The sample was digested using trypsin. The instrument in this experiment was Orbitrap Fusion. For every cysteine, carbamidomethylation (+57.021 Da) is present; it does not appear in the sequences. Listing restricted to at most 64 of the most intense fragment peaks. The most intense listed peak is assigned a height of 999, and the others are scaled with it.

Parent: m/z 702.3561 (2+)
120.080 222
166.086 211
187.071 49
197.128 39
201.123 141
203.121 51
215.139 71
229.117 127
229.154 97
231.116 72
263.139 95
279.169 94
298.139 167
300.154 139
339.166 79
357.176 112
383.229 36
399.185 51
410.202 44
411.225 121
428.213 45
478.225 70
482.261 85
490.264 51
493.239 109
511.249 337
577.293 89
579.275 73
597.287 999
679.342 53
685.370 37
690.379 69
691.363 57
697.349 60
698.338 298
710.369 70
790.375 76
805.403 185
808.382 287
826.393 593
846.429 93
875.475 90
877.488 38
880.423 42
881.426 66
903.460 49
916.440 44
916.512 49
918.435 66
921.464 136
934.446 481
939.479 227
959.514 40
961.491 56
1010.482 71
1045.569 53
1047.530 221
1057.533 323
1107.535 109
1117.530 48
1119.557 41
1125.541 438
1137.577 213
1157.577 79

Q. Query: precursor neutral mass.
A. Using (m/z − 1.00728) × 2, the mass is 1402.698 Da.

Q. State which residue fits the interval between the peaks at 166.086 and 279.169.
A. The gap comes to 113.083. The residue that fits is leucine or isoleucine (L/I), residue mass 113.084.

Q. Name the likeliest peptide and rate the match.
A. EGLGATPAEIADIF (very high)

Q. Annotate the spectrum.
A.
  166.09 y1
  279.17 y2
  1047.53 y10
  187.07 b2
  300.15 b3
  357.18 b4
  428.21 b5
  697.35 b8
  826.39 b9
  939.48 b10
  1125.54 b12
  339.17 b4-H2O
  410.20 b5-H2O
  511.25 b6-H2O
  679.34 b8-H2O
  808.38 b9-H2O
  921.46 b10-H2O
  1107.54 b12-H2O
  298.14 internal PAE
  399.19 internal TPAE
  411.23 internal PAEI
  482.26 internal PAEIA
  597.29 internal PAEIAD
  120.08 F immonium

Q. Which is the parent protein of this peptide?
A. 6-phosphogluconate dehydrogenase, decarboxylating (CYJ22_08585, A0A2I1HYG0), residues 213 to 226 (shared; other genes: 2).

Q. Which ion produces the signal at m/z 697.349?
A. m/z 697.349: b8, the first 8 residues (EGLGATPA), charge 1+.

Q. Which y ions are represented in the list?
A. y1, y2 and y10.